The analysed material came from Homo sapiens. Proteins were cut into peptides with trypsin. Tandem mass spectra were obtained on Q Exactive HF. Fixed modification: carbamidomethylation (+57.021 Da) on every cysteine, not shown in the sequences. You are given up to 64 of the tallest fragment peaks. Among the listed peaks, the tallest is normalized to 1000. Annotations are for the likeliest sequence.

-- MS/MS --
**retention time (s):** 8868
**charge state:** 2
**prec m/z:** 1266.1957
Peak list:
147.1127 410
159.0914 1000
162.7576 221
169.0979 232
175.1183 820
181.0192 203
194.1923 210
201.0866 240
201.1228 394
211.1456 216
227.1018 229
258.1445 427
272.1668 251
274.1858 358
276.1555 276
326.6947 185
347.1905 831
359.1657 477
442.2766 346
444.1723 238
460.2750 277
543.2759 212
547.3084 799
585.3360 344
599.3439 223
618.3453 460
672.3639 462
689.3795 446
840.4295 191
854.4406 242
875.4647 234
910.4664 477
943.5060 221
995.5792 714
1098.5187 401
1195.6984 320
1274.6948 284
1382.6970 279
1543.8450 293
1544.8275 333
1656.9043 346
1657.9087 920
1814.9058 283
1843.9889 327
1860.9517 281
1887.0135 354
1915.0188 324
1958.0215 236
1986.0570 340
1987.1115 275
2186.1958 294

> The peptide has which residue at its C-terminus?
K, lysine.

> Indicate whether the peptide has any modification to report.
None.

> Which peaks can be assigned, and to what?
y1 147.1127
y2 276.1555
y3 347.1905
y4 460.2750
y5 547.3084
y6 618.3453
y7 689.3795
y8 875.4647
b3 359.1657
b5 585.3360
b6 672.3639
b9 995.5792
b11 1195.6984
b14 1543.8450
b15 1656.9043
y2-H2O 258.1445
internal AE 201.0866
internal LS 201.1228
internal PL 211.1456
imm W 159.0914

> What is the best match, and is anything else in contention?
RSDLLSPLLSLGQYLWAASLAEK
Estimated probability: 99%

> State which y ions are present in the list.
y1, y2, y3, y4, y5, y6, y7 and y8.

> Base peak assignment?
The peak at m/z 159.0914 is the ion imm W, which here means the immonium ion of tryptophan.